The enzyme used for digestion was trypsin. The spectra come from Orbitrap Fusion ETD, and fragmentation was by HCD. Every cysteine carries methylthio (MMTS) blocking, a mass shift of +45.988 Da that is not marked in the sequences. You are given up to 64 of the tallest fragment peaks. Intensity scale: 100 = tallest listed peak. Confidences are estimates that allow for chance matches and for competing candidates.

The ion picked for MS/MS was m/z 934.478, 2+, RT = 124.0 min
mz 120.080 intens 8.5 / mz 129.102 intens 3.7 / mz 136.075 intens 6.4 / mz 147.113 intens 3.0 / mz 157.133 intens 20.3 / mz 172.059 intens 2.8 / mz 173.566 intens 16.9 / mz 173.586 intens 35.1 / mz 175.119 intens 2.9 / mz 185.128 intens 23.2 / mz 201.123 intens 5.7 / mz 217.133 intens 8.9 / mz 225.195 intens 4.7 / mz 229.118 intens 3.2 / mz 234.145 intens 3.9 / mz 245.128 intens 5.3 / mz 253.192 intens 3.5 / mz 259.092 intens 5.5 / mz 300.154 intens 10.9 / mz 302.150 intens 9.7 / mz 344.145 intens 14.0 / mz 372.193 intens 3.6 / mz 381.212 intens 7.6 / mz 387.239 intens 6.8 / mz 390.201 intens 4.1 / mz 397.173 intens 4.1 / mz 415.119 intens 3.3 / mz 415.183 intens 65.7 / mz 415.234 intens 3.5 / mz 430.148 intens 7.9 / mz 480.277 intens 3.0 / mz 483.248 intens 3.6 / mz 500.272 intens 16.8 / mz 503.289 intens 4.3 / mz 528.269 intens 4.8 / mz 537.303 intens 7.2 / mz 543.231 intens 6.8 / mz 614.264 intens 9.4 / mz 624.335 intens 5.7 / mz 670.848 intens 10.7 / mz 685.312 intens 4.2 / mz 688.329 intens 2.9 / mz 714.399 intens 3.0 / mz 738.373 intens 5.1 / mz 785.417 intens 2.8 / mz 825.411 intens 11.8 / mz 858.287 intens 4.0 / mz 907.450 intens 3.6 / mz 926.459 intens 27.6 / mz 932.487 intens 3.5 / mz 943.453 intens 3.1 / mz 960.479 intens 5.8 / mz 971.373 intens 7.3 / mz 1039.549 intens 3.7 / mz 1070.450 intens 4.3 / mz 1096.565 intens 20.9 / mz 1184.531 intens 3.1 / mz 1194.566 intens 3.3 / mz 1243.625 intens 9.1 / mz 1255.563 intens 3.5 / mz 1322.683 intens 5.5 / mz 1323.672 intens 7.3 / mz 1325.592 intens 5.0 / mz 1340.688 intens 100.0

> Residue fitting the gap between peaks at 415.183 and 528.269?
Peak-to-peak difference 113.086; matches leucine or isoleucine (L/I), residue mass 113.084.

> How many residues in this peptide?
18 residues.

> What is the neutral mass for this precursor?
1866.941 Da, where the mass equals 2 times (m/z − 1.00728).

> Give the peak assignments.
* 120.08 = imm. F
* 129.10 = y1-H2O
* 147.11 = y1
* 157.13 = a2
* 185.13 = b2
* 201.12 = ID-CO internal
* 217.13 = PF-CO internal
* 229.12 = ID internal
* 234.15 = y2
* 245.13 = PF internal
* 300.15 = b3
* 302.15 = PFG internal
* 344.15 = IDD internal
* 381.21 = y3
* 397.17 = b4-H2O
* 415.18 = b4
* 415.23 = IPFG internal
* 480.28 = y4
* 500.27 = a5
* 528.27 = b5
* 537.30 = y5
* 624.34 = y6
* 670.85 = y13^2+
* 738.37 = y7
* 825.41 = y8
* 926.46 = y9
* 1039.55 = y10
* 1096.57 = y11
* 1243.63 = y12
* 1322.68 = y13-H2O
* 1323.67 = y13-NH3
* 1340.69 = y13

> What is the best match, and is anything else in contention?
AIDDIPFGITSNSGVFSK
Confidence in the match: 0.99

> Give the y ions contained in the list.
y1, y2, y3, y4, y5, y6, y7, y8, y9, y10, y11, y12 and y13.

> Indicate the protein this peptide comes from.
Protein disulfide-isomerase (P4hb, P09103), residues 180 to 197.

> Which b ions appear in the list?
b2, b3, b4 and b5.

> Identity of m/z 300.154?
mz=300.154; ion=b3; description=the first 3 residues (AID), charge 1+